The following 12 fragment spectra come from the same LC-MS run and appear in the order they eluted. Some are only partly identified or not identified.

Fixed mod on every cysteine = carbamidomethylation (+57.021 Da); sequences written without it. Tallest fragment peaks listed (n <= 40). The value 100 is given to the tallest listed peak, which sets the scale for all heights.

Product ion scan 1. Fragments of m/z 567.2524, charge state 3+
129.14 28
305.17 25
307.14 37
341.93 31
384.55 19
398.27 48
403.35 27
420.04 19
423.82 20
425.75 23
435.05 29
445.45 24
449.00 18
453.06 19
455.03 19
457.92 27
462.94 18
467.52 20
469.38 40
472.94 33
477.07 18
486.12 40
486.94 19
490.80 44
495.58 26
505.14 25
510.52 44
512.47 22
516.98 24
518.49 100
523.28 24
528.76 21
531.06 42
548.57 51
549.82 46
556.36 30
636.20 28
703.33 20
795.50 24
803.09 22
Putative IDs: {"T(+79.97)RTAASAGNGPTDDGTK": 0.35, "something else": 0.65}
Peak identities: {"y3": 305.17, "y4": 420.04, "y6": 636.20, "y9 2+": 453.06, "y11 2+": 516.98, "y1-H2O": 129.14}

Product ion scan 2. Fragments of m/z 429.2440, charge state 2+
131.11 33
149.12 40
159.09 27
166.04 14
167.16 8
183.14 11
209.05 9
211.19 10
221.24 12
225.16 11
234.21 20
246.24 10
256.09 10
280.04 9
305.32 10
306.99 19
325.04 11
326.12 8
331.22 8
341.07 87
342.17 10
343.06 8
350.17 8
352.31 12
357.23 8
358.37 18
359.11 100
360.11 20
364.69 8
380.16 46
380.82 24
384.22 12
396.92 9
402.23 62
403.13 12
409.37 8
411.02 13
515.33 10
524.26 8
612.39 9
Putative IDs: no reliable match

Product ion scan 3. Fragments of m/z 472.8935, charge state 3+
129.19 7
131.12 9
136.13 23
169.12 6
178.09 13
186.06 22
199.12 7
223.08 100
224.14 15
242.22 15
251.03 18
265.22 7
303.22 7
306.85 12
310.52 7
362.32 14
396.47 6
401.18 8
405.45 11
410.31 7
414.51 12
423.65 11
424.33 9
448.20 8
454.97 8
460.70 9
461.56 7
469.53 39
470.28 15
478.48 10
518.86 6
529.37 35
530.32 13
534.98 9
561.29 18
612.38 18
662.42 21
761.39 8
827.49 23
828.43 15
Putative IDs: unknown

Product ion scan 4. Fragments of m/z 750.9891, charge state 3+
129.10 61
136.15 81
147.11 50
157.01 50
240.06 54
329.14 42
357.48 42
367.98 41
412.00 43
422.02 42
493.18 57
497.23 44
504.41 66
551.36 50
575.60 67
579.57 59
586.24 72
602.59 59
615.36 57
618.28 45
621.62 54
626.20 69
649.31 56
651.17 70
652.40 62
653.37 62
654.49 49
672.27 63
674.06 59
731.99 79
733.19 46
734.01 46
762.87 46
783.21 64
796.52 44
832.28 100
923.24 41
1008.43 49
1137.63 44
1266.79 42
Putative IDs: none found

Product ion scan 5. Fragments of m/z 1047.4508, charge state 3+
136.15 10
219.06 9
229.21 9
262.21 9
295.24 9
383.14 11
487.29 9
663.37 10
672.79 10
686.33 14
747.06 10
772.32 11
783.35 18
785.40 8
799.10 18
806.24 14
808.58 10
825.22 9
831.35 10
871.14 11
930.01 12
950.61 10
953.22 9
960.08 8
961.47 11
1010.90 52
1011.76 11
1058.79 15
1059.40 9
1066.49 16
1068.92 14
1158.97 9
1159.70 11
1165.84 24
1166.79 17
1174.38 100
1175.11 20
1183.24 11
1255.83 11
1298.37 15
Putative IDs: not identified

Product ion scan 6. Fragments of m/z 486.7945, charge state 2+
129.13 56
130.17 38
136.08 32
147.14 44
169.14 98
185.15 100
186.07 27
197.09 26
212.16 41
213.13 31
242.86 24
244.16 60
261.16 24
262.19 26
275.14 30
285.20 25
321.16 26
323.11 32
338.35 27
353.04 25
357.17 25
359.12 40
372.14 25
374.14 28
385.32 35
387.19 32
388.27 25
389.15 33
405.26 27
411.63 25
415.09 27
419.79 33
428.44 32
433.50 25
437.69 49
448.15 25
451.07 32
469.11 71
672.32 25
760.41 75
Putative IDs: {"VIGSELVQK": 0.95}
Organism: Saccharomyces cerevisiae
Stretches of unproven order: G3-S4
Peak identities: {"y1": 147.14, "y2": 275.14, "y3": 374.14, "y4 2+": 244.16, "y7": 760.41, "y8 2+": 437.69, "b4": 357.17, "a2": 185.15}

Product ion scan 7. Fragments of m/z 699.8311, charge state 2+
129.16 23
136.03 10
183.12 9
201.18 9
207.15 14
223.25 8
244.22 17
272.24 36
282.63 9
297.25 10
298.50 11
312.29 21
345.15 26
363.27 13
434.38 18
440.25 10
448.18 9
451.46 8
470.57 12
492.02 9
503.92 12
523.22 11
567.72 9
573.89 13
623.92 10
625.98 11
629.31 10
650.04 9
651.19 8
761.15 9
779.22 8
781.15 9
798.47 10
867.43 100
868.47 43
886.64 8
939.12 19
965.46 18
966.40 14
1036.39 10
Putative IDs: {"FSQAPSTQIS(+79.97)PR": 0.85, "something else": 0.15}
Organism: Saccharomyces cerevisiae
Stretches of unproven order: F1-Q3, S6-S10, P11-R12
Peak identities: {"y2": 272.24, "y7": 868.47, "y8": 965.46, "b3": 363.27, "y8-H3PO4": 867.43, "b3-H2O": 345.15, "a2": 207.15, "b4 or y8-H3PO4 2+": 434.38}

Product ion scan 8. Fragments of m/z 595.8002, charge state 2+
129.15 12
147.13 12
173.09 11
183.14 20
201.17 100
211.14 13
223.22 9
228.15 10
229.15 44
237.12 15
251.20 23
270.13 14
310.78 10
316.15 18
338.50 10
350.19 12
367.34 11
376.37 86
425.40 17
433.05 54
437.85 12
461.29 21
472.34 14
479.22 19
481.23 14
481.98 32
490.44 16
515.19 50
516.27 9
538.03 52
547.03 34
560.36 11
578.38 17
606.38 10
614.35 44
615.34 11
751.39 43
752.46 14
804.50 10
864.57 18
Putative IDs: {"EVLHVKADS(+79.97)L": 0.99}
Organism: Saccharomyces cerevisiae
Stretches of unproven order: E1-V2, K6-L10
Peak identities: {"y7 2+": 425.40, "y8 2+": 481.98, "b2": 229.15, "b4": 479.22, "b5": 578.38, "y3-H3PO4": 316.15, "y5-H3PO4": 515.19, "y6-H3PO4": 614.35, "y7-H3PO4": 751.39, "y7-H3PO4 2+": 376.37, "y8-H3PO4": 864.57, "y8-H3PO4 2+": 433.05, "b2-H2O": 211.14, "b4-H2O": 461.29, "b5-H2O": 560.36, "a2 or y2-H3PO4": 201.17, "precursor-H3PO4 2+": 547.03, "y5-H3PO4 isotope": 516.27, "y6-H3PO4 isotope": 615.34, "y7-H3PO4 isotope": 752.46}

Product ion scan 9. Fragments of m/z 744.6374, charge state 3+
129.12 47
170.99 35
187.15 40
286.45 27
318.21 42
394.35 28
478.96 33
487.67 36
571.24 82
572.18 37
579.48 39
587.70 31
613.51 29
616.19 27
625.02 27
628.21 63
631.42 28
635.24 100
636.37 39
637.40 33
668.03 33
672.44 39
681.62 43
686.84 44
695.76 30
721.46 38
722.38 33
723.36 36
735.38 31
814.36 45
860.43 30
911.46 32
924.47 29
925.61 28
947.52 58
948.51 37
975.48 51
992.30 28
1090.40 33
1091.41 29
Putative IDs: unknown

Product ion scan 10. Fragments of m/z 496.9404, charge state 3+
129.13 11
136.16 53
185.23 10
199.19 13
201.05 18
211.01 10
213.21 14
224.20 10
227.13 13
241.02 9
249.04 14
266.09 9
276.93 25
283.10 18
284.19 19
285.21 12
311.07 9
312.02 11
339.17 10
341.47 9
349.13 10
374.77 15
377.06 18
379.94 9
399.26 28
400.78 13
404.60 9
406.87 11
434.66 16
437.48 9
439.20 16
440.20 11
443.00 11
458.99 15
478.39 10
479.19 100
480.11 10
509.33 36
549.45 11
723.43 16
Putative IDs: unknown

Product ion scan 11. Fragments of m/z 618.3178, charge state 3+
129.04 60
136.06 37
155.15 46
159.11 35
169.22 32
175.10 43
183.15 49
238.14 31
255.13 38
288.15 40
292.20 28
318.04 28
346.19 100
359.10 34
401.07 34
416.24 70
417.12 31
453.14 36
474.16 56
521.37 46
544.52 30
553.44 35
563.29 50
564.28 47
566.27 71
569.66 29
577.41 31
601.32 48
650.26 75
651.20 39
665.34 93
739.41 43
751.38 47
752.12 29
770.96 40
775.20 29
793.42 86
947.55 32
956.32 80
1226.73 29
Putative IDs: {"ADTLKPLPS(+79.97)VTSFGSPR": 0.98}
Organism: Saccharomyces cerevisiae
Stretches of unproven order: A1-T3, K5-L7, P8-V10, S15-P16
Peak identities: {"y1": 175.10, "y3": 359.10, "y4": 416.24, "y5": 563.29, "y6": 650.26, "y7": 751.38, "b3": 288.15, "b4": 401.07, "b7": 739.41, "y12-H3PO4": 1226.73, "y14-NH3 2+": 775.20, "b11-H3PO4 2+": 553.44, "a2": 159.11, "y6 isotope": 651.20}

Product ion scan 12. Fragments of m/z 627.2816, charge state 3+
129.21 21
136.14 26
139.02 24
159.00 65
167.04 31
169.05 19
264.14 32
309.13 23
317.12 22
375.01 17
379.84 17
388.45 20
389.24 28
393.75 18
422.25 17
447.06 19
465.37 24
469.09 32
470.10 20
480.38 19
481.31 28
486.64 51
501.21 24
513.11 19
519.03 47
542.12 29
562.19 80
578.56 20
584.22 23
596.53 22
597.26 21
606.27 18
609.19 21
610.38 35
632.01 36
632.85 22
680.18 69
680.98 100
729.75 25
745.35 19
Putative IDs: {"SAS(+79.97)PPAS(+79.97)PSYPSIFRR": 0.60, "something else": 0.40}
Peak identities: {"y6 2+": 388.45, "y9 2+": 562.19, "y9 3+": 375.01, "y11 2+": 680.98, "y12 2+": 729.75, "y13 3+": 519.03, "b2": 159.00, "y11-H3PO4 2+": 632.01, "b5-H3PO4": 422.25, "y12 3+ or y13-H3PO4 3+": 486.64, "b12-H3PO4 2+ or y10-H3PO4 2+": 596.53, "imm. Y": 136.14}

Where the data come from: Species: Saccharomyces cerevisiae. Digestion protease: trypsin. Spectra were acquired on Orbitrap Fusion Lumos. Expect fragment mass errors of up to 0.5 m/z.